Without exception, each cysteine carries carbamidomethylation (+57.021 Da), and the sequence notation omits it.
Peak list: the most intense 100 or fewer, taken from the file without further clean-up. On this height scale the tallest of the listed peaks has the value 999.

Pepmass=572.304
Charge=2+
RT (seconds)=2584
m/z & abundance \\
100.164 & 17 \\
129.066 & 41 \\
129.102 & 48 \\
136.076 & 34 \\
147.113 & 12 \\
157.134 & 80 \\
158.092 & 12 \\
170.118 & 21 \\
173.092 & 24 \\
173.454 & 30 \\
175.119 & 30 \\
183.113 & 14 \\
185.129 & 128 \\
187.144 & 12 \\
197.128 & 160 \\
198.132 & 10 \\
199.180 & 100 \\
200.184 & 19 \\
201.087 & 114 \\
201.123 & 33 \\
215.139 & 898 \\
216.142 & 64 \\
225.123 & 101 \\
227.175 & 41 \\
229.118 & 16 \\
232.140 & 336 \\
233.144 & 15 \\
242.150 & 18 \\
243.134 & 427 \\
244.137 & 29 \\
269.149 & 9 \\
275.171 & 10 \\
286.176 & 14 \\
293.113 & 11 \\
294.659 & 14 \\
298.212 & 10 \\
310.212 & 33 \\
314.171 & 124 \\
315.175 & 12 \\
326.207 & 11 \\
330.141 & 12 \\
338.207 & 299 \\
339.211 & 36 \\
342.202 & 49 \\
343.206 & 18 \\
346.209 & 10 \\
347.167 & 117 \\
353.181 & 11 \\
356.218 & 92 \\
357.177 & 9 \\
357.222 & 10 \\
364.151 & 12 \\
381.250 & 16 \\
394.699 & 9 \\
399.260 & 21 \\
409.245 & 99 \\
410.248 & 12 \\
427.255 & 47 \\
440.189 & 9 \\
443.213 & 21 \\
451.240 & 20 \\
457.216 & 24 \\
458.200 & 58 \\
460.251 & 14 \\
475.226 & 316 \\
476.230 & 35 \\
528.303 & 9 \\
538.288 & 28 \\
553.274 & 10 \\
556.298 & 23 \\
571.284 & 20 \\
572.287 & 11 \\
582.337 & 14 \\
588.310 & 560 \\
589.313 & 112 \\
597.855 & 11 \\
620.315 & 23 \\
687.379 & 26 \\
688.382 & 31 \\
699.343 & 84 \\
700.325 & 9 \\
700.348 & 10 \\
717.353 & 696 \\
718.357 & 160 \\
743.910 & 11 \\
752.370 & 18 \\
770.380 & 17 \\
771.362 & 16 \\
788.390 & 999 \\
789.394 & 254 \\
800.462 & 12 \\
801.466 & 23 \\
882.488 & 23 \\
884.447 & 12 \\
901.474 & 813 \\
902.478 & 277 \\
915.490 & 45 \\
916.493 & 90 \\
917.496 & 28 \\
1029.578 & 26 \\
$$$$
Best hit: EILAEIQDGR (99%)
Theoretical neutral mass: 1142.5932 Da
Intensity explained: 86%
Cleavages seen: 8 of 9
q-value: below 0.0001
Taxon: Sulfurospirillum multivorans
Order not shown by the fragments: E1-I2
Fragment matches: 157.13: internal LA-CO | 158.09: y1-NH3 | 173.09: internal AE-CO | 175.12: y1 | 185.13: internal LA | 201.09: internal AE | 215.14: a2 | 216.14: a2 isotope | 225.12: b2-H2O | 232.14: y2 | 233.14: y2 isotope | 242.15: internal IQ | 243.13: b2 | 244.14: b2 isotope | 294.66: y5++ | 298.21: internal ILA | 314.17: internal LAE | 315.18: internal LAE isotope | 330.14: y3-NH3 | 338.21: b3-H2O | 339.21: b3-H2O isotope | 347.17: y3 | 356.22: b3 | 357.18: internal IQD | 357.22: b3 isotope | 394.70: y7++ | 399.26: a4 | 409.25: b4-H2O | 410.25: b4-H2O isotope | 427.26: b4 | 451.24: y8++ | 457.22: y4-H2O | 458.20: y4-NH3 | 475.23: y4 | 476.23: y4 isotope | 528.30: a5 | 538.29: b5-H2O | 556.30: b5 | 588.31: y5 | 589.31: y5 isotope | 699.34: y6-H2O | 700.33: y6-NH3 | 700.35: y6-H2O isotope | 717.35: y6 | 718.36: y6 isotope | 770.38: y7-H2O | 771.36: y7-NH3 | 788.39: y7 | 789.39: y7 isotope | 884.45: y8-NH3 | 901.47: y8 | 902.48: y8 isotope
Probably mixed in: ILDLVQNAGAK, charge 2, m/z 571.33; its peaks: 147.11: y1 | 227.18: b2 | 275.17: y3 | 342.20: b3 | 346.21: y4 | 460.25: y5 | 687.38: y7 | 800.46: y8 | 915.49: y9

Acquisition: Species in the dataset: Sulfurospirillum multivorans and Sulfurospirillum cavolei NBRC 109482. Recorded for this sample: material: cells; extract: crude extract, short SDS gel cleanup. Digestion enzyme: trypsin. The spectra come from Orbitrap Fusion, and fragmentation was by HCD.